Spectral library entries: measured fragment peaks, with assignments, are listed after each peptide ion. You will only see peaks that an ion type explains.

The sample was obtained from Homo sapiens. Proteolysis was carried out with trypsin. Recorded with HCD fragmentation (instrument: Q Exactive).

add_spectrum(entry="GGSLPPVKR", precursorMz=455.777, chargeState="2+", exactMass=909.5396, peaks={70.066: (0.44, "immonium P"), 72.082: (0.19, "immonium V"), 84.081: (0.33, "immonium K-NH3"), 86.097: (1.00, "immonium L/I"), 112.087: (0.05, "immonium R-NH3"), 158.092: (0.05, "y1-NH3"), 173.129: (0.26, "SL-CO internal"), 175.119: (0.33, "y1"), 183.113: (0.05, "SL-H2O internal"), 184.071: (0.10, "b3-H2O"), 201.124: (0.09, "SL internal"), 202.083: (0.24, "b3"), 250.171: (0.08, "y4²⁺"), 297.156: (0.10, "b4-H2O"), 298.698: (0.59, "y5²⁺"), 499.338: (0.20, "y4"), 596.389: (0.87, "y5")})
Conf.: good